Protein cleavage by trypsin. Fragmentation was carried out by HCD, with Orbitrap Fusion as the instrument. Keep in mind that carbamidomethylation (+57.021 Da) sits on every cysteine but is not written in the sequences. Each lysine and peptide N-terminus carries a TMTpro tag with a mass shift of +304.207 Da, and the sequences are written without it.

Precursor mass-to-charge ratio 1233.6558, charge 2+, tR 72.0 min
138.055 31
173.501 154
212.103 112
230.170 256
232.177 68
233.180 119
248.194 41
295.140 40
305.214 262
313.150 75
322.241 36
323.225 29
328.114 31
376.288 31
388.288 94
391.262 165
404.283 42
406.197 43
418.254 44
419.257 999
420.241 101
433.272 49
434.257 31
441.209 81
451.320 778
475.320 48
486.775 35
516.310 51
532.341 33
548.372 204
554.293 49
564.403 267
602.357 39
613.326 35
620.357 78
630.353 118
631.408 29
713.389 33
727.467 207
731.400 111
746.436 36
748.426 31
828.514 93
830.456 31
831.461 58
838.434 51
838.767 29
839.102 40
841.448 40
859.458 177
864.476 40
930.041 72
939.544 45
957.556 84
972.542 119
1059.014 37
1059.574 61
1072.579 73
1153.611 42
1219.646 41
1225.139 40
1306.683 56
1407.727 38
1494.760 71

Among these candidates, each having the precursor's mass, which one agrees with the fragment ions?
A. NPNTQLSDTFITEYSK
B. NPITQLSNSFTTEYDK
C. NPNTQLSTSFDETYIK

NPNTQLSTSFDETYIK (C). Matched b and y ions stand at 11 for A, 3 for B and 17 for C.

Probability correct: 99%
Fragment ions: 451.320 is y1 +K; 564.403 is y2 +I; 727.467 is y3 +Y; 828.514 is y4 +T; 957.556 is y5 +E; 1072.579 is y6 +D; 1219.646 is y7 +F; 1306.683 is y8 +S; 1407.727 is y9 +T; 1494.760 is y10 +S; 419.257 is b1 +N; 516.310 is b2 +P; 630.353 is b3 +N; 731.400 is b4 +T; 859.458 is b5 +Q; 972.542 is b6 +L; 1059.574 is b7 +S; 939.544 is y5-H2O; 613.326 is b3-NH3; 713.389 is b4-H2O; 841.448 is b5-H2O; 391.262 is a1; 602.357 is a3; 831.461 is a5; 1225.139 is precursor-NH3(2+); 212.103 is PN internal; 295.140 is PNT-H2O internal; 313.150 is PNT internal; 441.209 is PNTQ internal; 554.293 is PNTQL internal; 305.214 is cleaved tag